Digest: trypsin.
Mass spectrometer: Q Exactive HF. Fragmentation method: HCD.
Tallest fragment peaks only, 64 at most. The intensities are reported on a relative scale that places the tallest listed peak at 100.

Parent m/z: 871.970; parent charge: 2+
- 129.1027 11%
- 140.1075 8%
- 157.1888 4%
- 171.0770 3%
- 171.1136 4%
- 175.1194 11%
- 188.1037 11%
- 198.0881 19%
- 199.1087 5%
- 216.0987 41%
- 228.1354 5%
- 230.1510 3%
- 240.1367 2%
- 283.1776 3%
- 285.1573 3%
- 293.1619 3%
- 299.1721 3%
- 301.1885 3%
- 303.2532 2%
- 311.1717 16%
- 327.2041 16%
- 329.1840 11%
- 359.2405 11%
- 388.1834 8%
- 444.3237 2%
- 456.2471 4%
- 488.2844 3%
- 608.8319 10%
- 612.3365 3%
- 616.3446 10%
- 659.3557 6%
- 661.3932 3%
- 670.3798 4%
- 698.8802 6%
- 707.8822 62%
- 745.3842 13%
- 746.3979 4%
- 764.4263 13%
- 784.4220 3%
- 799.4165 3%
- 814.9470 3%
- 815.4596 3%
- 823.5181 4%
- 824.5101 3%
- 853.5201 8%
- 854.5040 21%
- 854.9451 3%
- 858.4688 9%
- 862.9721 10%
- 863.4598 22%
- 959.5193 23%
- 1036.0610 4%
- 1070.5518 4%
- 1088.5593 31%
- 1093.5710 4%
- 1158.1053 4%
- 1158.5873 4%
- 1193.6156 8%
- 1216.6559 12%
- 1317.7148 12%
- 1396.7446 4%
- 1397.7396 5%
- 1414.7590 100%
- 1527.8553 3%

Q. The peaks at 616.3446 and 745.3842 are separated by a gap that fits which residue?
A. A residue mass of 129.0426, that of glutamate (E), matches the observed gap of 129.0396.

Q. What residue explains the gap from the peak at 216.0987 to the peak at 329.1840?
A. Subtraction gives 113.0853, which matches the residue mass of leucine or isoleucine (L/I) (113.0841).

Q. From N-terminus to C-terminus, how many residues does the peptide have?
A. The peptide has 14 residues.

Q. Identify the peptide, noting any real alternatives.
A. NTLPTKETIEQEK[+56.0262]R
Match probability: 90%

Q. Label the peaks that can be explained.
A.
- 171.1136: internal-PT-28
- 175.1194: y1
- 188.1037: a2
- 198.0881: b2-18
- 199.1087: internal-PT
- 216.0987: b2
- 230.1510: internal-TK
- 301.1885: a3
- 311.1717: b3-18
- 327.2041: internal-PTK
- 329.1840: b3
- 359.2405: y2
- 456.2471: internal-PTKE
- 488.2844: y3
- 608.8319: y9^2
- 616.3446: y4
- 659.3557: y10^2
- 670.3798: internal-PTKETI
- 698.8802: y11-18^2
- 707.8822: y11^2
- 745.3842: y5
- 764.4263: y12^2
- 784.4220: b7
- 814.9470: y13^2
- 858.4688: y6
- 862.9721: precursor-18^2
- 863.4598: precursor-17^2
- 959.5193: y7
- 1070.5518: y8-18
- 1088.5593: y8
- 1216.6559: y9
- 1317.7148: y10
- 1396.7446: y11-18
- 1397.7396: y11-17
- 1414.7590: y11
- 1527.8553: y12